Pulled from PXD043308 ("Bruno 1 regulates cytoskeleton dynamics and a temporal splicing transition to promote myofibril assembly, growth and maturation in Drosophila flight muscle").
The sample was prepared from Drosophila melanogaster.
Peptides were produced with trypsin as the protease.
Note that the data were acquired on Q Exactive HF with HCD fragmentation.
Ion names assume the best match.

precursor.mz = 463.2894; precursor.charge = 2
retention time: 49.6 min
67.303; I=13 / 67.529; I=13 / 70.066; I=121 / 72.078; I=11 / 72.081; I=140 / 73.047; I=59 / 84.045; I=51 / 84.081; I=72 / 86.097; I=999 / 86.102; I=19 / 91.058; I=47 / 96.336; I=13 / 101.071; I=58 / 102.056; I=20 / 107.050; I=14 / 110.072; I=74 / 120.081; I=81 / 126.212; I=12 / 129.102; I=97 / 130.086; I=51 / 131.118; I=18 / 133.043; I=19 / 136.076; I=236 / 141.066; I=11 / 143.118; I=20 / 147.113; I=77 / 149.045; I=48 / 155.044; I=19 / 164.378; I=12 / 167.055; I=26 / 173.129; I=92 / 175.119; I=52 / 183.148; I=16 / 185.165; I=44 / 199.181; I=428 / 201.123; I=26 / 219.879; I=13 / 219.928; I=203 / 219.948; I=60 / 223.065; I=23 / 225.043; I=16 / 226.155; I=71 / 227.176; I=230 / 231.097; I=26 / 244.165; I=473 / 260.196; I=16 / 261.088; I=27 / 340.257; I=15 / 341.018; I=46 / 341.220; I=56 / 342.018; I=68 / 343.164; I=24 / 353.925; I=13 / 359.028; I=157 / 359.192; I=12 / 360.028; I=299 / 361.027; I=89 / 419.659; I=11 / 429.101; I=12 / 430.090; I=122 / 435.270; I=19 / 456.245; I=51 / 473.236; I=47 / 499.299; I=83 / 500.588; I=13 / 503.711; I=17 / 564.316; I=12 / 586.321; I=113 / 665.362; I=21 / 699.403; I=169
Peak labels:
m/z 147.113: y1 +K
m/z 244.165: y2 +P
m/z 359.192: y3 +D
m/z 473.236: y4 +N
m/z 586.321: y5 +L
m/z 699.403: y6 +I
m/z 227.176: b2 +LL
m/z 340.257: b3 +I
m/z 129.102: y1-H2O
m/z 130.086: y1-NH3
m/z 226.155: y2-H2O
m/z 199.181: a2
m/z 341.220: int ILN
m/z 343.164: int LND
m/z 456.245: int ILND
m/z 70.066: immonium P
m/z 84.081: immonium K-NH3
m/z 86.097: immonium L/I
First choice: LLILNDPK (confidence 99%)
Monoisotopic mass: 924.5644 Da
Precursor error: -0.2 ppm
Matched intensity: 54%
Protein's organism: Drosophila melanogaster
Neutral mass: 924.564 Da
Residues the ladder does not order: none